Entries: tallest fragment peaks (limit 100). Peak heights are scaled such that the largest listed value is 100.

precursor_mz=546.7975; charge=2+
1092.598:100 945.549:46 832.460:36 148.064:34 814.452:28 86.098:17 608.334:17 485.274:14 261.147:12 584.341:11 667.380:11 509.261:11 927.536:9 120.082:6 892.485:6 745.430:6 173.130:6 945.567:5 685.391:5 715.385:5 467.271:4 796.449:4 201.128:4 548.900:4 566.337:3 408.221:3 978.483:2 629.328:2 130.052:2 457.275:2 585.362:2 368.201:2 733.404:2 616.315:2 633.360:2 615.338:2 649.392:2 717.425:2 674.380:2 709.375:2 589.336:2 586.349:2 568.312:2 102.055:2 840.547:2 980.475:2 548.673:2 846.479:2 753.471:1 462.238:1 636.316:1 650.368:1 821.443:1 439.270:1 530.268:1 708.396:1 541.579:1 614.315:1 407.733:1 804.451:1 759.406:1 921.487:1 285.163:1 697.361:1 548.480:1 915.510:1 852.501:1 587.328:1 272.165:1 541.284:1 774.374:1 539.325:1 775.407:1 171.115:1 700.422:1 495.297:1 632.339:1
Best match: SLAGGVVTFIE (high)
Mods: none | Chemical formula: C50H81N11O16 | Bond coverage: 7 of 10 | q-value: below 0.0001 | Protein: Xanthine phosphoribosyltransferase (xpt, C3K452) | Residues: 180-190 | Protein's organism: Pseudomonas fluorescens | Precursor neutral mass: 1091.580 Da | Residues whose order the peaks leave open: S1-L2, G4-V6
Assignments:
86.098,imm L/I
102.055,imm E
120.082,imm F
130.052,y1-H2O
173.130,a2
261.147,y2
272.165,b3
485.274,b6
509.261,y4
566.337,b7-H2O
584.341,b7
608.334,y5
667.380,b8-H2O
685.391,b8
814.452,b9-H2O
821.443,y8
832.460,b9
892.485,y9
927.536,b10-H2O
945.549,b10
1092.598,p

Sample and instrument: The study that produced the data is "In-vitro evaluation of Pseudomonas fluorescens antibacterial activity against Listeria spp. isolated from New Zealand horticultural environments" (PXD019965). Sample: Pseudomonas fluorescens. Experimental condition: material: cells; medium: BHI broth; time: 24 h growth; extract: whole-cell lysate, tryptic digest. The protease used was trypsin. Instrument of acquisition: TripleTOF 6600.